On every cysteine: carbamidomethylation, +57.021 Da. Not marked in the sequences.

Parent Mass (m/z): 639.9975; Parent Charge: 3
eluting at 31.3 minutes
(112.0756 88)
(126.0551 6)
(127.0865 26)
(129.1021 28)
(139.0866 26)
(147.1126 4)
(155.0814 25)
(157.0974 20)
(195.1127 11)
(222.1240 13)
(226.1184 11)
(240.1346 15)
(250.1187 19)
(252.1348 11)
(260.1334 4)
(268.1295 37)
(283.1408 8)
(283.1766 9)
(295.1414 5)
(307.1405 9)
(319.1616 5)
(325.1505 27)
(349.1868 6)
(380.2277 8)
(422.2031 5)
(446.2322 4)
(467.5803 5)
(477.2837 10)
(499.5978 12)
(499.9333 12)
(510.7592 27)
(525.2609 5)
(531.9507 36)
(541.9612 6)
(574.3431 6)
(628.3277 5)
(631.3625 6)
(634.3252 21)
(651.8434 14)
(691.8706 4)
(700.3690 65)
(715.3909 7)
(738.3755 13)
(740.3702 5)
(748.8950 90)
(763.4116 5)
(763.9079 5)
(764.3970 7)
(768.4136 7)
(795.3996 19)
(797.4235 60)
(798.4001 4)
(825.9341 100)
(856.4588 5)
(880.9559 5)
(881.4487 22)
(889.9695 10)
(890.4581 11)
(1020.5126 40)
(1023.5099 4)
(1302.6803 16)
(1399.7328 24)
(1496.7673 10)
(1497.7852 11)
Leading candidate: (+42.01)-PQGPPPPGKPQGPPPQGDK
Certainty: 99%
PTMs: acetylation on the N-terminus
Elemental formula: C86H132N24O26
Calculated mass: 1916.9745 Da
Backbone bonds with an ion: 11 of 18
Measured neutral mass: 1916.971 Da
Residues whose order the peaks leave open: P7-K9, P10-Q11, P13-Q16, G17-D18
Peak identities: 147.11 = y1, 319.16 = y3, 738.38 = y7, 795.40 = y8, 1020.51 = y10, 510.76 = y10²⁺, 1302.68 = y13, 651.84 = y13²⁺, 1399.73 = y14, 700.37 = y14²⁺, 748.90 = y15²⁺, 797.42 = y16²⁺, 531.95 = y16³⁺, 825.93 = y17²⁺, 889.97 = y18²⁺, 268.13 = b2, 325.15 = b3, 422.20 = b4, 129.10 = y1-H2O, 880.96 = y18-H2O²⁺, 250.12 = b2-H2O, 307.14 = b3-H2O, 881.45 = b9-NH3, 112.08 = a1, 240.13 = a2, 634.33 = prec-NH3³⁺, 127.09 = int. GP-CO, 155.08 = int. GP, 195.11 = int. PP, 226.12 = int. PQ, 252.13 = int. GPP, 283.14 = int. QGP, 283.18 = int. PGK, 349.19 = int. GPPP, 380.23 = int. PPGK, 477.28 = int. PPPGK

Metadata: Sample origin: Homo sapiens. The protein sample was treated with trypsin for digestion. Spectra were acquired by HCD fragmentation.